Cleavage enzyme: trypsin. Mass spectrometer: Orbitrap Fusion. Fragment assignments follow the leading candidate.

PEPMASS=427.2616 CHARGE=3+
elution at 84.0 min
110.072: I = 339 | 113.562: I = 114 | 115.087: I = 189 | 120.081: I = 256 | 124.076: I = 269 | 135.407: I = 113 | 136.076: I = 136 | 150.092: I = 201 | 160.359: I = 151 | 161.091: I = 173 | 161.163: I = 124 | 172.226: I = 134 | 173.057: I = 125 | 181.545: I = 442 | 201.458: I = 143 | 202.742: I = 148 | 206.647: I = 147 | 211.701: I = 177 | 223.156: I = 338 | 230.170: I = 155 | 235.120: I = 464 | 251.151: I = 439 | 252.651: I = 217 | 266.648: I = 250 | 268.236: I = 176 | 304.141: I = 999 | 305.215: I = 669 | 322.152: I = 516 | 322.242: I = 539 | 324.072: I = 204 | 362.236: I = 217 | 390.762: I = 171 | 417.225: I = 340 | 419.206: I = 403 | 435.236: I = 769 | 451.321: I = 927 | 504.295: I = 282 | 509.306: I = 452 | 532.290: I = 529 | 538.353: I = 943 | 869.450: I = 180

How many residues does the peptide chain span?
9 amino acid residues.

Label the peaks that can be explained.
110.072  imm. H
223.156  internal HL-CO
235.120  internal PH
251.151  internal HL
266.648  b5²⁺
304.141  b3-H2O
305.215  tag ion
322.152  b3
417.225  b4-H2O
435.236  b4
451.321  y1
504.295  a5
532.290  b5
538.353  y2

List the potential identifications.
SPHLPPLSK(tmtpro)
How sure: confident, 99%

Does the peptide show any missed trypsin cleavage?
None present.

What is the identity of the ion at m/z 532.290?
m/z 532.290 = b5; the first 5 residues (SPHLP), charge 1+.

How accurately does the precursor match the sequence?
The mass error is +0.7 ppm, as the calculated m/z is 427.2613.